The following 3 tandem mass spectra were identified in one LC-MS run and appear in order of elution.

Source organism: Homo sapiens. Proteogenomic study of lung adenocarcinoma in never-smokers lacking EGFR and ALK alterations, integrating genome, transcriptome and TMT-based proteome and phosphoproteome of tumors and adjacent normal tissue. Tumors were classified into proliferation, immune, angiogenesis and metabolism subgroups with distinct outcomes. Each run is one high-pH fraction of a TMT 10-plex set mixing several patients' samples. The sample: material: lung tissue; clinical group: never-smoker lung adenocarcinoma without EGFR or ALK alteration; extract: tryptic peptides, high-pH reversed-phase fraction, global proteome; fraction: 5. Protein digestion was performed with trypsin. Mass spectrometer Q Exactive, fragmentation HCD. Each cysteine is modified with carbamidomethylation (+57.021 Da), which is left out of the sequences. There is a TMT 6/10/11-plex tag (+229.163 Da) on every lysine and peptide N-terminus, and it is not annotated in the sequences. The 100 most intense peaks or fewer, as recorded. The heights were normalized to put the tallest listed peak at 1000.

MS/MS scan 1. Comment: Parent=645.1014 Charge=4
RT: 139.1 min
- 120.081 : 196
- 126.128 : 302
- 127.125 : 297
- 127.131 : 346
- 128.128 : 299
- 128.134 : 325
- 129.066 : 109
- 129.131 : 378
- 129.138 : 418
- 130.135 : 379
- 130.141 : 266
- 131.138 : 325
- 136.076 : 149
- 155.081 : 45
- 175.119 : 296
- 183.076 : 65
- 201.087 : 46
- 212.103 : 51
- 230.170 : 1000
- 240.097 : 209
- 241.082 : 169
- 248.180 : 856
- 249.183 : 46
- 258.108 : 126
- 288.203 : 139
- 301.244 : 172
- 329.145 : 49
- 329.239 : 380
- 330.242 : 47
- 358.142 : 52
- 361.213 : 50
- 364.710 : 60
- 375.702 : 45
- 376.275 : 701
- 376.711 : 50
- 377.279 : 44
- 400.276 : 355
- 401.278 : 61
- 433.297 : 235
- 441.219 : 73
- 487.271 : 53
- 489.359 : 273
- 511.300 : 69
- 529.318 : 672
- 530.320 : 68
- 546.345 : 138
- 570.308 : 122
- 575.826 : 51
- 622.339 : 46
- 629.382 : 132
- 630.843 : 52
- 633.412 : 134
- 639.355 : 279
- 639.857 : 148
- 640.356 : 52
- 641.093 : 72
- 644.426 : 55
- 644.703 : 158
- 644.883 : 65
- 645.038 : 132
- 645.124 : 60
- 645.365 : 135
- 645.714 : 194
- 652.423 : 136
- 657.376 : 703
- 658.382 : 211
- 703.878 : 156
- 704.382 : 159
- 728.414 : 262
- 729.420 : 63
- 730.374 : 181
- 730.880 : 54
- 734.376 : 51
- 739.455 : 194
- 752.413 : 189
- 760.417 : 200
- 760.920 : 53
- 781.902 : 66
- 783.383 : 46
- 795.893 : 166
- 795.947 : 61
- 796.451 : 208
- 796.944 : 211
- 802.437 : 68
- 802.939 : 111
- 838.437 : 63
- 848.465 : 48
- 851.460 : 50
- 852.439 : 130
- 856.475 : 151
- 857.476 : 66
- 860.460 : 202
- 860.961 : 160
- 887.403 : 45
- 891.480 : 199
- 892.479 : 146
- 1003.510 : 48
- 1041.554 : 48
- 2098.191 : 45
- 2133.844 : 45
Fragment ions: tag ion (230.170); b_4 (657.376); b_3 (529.318); tag reporter (129.138); b_1 (329.239); tag reporter (130.135); tag reporter (129.131); b_2 (400.276); tag reporter (127.131); tag reporter (128.134); tag reporter (131.138); tag reporter (126.128); tag reporter (128.128); tag reporter (127.125); y_1 (175.119); y_10++ (639.355); tag reporter (130.141); b_5 (728.414); b_4 M+1 (658.382); y_14++ (860.460); y_12++ (760.417); y_7-NH3 (891.480); a_1 (301.244); y_14++ M+1 (860.961); y_11++ M+1 (704.382); y_11++ (703.878); b_6 (856.475); y_10++ M+1 (639.857); y_7-NH3 M+1 (892.479); a_4 (629.382); y_3 (441.219); y_8++ (511.300); b_3 M+1 (530.320); b_6 M+1 (857.476); b_5 M+1 (729.420); b_2 M+1 (401.278); y_12++ M+1 (760.920); y_10++ M+2 (640.356); y_10-NH3++ (630.843); y_14-H2O++ (851.460); internal-AEQ (329.145); b_1 M+1 (330.242)
Candidate: VAEQAQEALEQQLPTLRHER picked at isotope +2
Chance of being right: 99%
Modified residues: only the fixed ones; Formula: C107[13C]4H184N33[15N]O36; Organism: Homo sapiens

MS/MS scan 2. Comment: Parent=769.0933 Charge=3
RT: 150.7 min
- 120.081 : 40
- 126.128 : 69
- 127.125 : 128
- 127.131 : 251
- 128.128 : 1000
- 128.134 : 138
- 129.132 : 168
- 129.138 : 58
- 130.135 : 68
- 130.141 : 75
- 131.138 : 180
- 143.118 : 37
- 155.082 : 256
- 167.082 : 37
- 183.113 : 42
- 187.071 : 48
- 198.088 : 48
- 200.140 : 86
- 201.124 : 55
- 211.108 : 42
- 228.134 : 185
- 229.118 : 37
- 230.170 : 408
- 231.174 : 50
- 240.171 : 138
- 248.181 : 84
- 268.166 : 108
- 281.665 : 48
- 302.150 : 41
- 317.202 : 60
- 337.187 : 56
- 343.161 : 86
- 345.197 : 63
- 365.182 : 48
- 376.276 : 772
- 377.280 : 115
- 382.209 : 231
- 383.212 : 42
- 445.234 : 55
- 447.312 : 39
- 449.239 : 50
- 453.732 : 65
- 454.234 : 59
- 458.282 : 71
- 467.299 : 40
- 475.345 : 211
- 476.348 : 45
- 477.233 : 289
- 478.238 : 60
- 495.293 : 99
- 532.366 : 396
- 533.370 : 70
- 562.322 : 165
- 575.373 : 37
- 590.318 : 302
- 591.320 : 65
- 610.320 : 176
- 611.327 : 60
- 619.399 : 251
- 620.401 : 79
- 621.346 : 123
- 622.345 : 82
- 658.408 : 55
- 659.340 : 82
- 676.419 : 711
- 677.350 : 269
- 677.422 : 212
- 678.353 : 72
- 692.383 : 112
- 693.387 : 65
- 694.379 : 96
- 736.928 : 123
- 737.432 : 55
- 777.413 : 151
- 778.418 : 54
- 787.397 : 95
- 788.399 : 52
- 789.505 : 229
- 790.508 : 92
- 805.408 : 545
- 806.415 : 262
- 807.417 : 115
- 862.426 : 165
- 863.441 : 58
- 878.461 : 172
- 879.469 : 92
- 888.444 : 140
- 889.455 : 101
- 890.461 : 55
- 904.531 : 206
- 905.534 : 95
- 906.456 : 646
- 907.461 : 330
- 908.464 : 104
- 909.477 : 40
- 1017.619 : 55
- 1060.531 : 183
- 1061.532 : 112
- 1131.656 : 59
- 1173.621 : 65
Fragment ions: tag reporter (128.128); y_1 (376.276); y_5 (676.419); b_6 (906.456); b_5 (805.408); tag ion (230.170); y_3 (532.366); b_6 M+1 (907.461); b_3 (590.318); b_2 (477.233); b_4 (677.350); b_5 M+1 (806.415); internal-PG (155.082); tag reporter (127.131); y_4 (619.399); internal-PGIN (382.209); y_6 (789.505); y_5 M+1 (677.422); y_2 (475.345); y_7 (904.531); internal-IN (228.134); b_8 (1060.531); tag reporter (131.138); internal-PGINLD (610.320); a_6 (878.461); tag reporter (129.132); a_3 (562.322); a_5 (777.413); b_6-H2O (888.444); tag reporter (128.134); tag reporter (127.125); y_1 M+1 (377.280); b_5 M+2 (807.417); b_8 M+1 (1061.532); internal-PGI (268.166); b_6 M+2 (908.464); b_6-H2O M+1 (889.455); internal-PGINL (495.293); b_5-H2O (787.397); y_7 M+1 (905.534); y_6 M+1 (790.508); a_6 M+1 (879.469); internal-IN-CO (200.140); internal-NLD (343.161); b_4-H2O (659.340); y_4 M+1 (620.401); tag reporter (130.141); b_4 M+1 (678.353); y_3 M+1 (533.370); tag reporter (126.128); tag reporter (130.135); b_9 (1173.621); b_3 M+1 (591.320); internal-PGINLD M+1 (611.327); b_1 (317.202); b_2 M+1 (478.238); y_9 (1131.656); tag reporter (129.138); internal-IS (201.124); y_8 (1017.619); b_6-H2O M+2 (890.461); y_5-H2O (658.408); a_5 M+1 (778.418); b_5-H2O M+1 (788.399); a_2 (449.239); tag ion M+1 (231.174); y_2 M+1 (476.348); internal-IS-H2O (183.113); internal-PGIN M+1 (383.212); internal-LD (229.118)
Candidate: SCISQTPGINLDLGSGVK picked at isotope +1
Chance of being right: 99%
Modified residues: only the fixed ones; Formula: C93[13C]8H172N24[15N]2O32S; Organism: Homo sapiens

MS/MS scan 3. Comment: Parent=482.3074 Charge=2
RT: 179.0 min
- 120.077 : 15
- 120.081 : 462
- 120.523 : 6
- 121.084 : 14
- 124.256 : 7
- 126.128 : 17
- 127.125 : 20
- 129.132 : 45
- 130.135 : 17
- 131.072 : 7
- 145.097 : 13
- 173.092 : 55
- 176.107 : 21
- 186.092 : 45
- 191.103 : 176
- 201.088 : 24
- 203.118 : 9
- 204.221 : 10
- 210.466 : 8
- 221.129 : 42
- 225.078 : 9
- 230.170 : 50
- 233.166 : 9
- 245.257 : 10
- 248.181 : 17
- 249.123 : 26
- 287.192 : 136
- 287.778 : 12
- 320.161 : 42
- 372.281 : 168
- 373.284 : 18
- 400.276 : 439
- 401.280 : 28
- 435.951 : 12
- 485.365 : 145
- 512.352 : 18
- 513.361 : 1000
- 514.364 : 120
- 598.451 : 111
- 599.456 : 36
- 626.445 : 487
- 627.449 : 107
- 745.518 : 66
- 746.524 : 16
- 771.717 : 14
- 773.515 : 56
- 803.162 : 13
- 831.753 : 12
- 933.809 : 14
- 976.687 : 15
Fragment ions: b_3 (513.361); b_4 (626.445); imm F (120.081); b_2 (400.276); y_2 (191.103); a_2 (372.281); a_3 (485.365); b_1 (287.192); b_3 M+1 (514.364); a_4 (598.451); b_4 M+1 (627.449); a_5 (745.518); b_5 (773.515); y_2-H2O (173.092); tag ion (230.170); tag reporter (129.132); y_3-H2O (320.161); internal-FT-CO (221.129); a_4 M+1 (599.456); b_2 M+1 (401.280); internal-FT (249.123); tag reporter (127.125); a_2 M+1 (373.284); tag reporter (126.128); tag reporter (130.135); a_5 M+1 (746.524); imm F M+1 (121.084)
Candidate: GLLLFTA
Chance of being right: 95%
Modified residues: only the fixed ones; Formula: C44[13C]4H79N8[15N]O11; Error: -0.1 ppm; Organism: Homo sapiens